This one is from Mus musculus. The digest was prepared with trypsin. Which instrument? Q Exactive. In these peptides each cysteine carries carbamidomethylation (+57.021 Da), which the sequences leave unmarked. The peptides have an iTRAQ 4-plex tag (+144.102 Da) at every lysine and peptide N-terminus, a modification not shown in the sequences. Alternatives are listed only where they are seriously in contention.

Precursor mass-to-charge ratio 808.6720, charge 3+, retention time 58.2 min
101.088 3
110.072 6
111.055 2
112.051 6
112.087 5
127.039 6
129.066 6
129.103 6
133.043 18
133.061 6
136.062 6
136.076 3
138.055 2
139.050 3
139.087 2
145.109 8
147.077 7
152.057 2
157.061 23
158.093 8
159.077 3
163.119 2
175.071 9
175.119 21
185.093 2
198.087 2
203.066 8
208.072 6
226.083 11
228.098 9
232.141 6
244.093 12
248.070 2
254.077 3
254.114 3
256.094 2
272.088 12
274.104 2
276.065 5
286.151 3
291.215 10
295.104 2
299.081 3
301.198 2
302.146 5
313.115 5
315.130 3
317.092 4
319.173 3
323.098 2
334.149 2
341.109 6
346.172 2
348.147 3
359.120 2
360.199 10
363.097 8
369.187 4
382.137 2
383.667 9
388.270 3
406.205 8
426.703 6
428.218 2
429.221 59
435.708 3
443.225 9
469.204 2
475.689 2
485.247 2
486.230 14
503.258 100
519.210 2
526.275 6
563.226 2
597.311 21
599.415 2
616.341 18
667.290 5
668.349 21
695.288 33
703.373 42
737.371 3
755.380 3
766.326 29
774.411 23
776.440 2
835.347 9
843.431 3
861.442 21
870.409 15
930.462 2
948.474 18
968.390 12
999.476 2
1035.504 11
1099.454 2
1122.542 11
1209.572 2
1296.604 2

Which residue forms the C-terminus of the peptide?
Arginine, symbol R.

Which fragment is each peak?
503.258 y5 | 429.221 b3-98 | 703.373 y7 | 695.288 b5 | 766.326 b6 | 774.411 y8 | 157.061 int SS-18 | 175.119 y1 | 597.311 b5-98 | 668.349 b6-98 | 861.442 y9 | 948.474 y10 | 616.341 y6 | 133.043 imm. C(cam) | 870.409 b8-98 | 486.230 y5-17 | 968.390 b8 | 1035.504 y11 | 1122.542 y12 | 360.199 b2 | 175.071 int SS | 835.347 b7-18 | 363.097 int SDC | 203.066 int SD | 145.109 whole tag | 406.205 y4 | 158.093 y1-17 | 147.077 int SS-28 | 232.141 b1 | 526.275 b4-98 | 276.065 int DC | 112.087 imm. R-17 | 302.146 y3-17 | 667.290 a5 | 319.173 y3 | 843.431 y9-18 | 755.380 b7-98 | 159.077 int AS | 485.247 y5-18 | 185.093 int PS | 256.094 int ASD-18 | 1209.572 y13 | 274.104 int ASD | 930.462 y10-18 | 248.070 int CS | 1296.604 y14

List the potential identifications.
SQS[+79.9663]PAASDCSSSSSSASLPSSGR (prob. 99%)

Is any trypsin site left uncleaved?
Zero missed sites.

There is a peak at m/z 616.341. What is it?
The ion at m/z 616.341 is y6, corresponding to the last 6 residues (LPSSGR), charge 1+.